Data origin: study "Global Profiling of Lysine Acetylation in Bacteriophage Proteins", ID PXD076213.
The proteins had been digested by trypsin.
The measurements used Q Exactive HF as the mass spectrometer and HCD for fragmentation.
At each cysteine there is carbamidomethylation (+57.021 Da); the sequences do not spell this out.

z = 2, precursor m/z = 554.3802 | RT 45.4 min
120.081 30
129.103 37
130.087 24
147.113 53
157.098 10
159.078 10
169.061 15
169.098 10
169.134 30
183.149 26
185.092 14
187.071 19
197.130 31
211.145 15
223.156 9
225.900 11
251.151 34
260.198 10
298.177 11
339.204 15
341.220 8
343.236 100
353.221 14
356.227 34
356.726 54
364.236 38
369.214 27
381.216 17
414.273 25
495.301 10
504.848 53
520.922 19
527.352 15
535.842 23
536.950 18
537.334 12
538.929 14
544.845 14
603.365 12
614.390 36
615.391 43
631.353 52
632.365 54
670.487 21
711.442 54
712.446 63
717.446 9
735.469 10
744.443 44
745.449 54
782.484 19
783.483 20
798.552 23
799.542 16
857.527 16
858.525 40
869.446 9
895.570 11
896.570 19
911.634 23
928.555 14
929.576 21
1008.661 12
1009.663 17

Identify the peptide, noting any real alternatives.
VPLQAILILK
Probability correct: 99%

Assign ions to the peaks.
129.10 y1-H2O; 130.09 y1-NH3; 147.11 y1; 169.13 a2; 197.13 b2; 260.20 y2; 504.85 y9 2+; 670.49 y6; 735.47 b7; 798.55 y7; 911.63 y8
Likely also present: EGVILHLLAPSLAPVK, charge 3, m/z 553.01; its peaks: 187.07 b2; 343.24 y3; 414.27 y4; 614.39 y6; 711.44 y7; 782.48 y8; 895.57 y9